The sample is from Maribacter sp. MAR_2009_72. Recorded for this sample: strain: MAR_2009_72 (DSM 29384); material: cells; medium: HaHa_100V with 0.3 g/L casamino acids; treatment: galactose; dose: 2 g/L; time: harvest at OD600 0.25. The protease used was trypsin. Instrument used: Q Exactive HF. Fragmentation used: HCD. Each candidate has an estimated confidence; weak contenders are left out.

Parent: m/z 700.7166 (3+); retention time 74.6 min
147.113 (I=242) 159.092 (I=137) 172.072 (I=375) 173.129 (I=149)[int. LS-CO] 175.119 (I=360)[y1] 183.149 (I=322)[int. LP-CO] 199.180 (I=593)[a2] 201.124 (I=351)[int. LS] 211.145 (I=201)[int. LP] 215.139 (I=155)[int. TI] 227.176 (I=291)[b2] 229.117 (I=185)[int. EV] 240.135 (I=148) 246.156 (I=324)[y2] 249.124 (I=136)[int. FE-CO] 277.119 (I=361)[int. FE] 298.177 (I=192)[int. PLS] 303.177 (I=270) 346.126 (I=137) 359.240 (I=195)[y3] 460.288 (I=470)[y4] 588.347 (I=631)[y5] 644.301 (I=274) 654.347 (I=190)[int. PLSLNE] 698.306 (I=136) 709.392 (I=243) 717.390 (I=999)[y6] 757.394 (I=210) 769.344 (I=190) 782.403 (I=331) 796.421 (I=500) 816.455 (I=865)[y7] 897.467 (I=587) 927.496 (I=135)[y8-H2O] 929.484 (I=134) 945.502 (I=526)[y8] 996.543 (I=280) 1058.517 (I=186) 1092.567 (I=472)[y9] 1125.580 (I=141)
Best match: LLPLSLNEQFEVEQTIAR
Certainty: confident
Alternative assignments: -
Formula: C94H154N24O30
Explained intensity: 64%
Backbone bonds with an ion: 10 of 17
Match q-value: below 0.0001
Stretches of unproven order: P3-Q9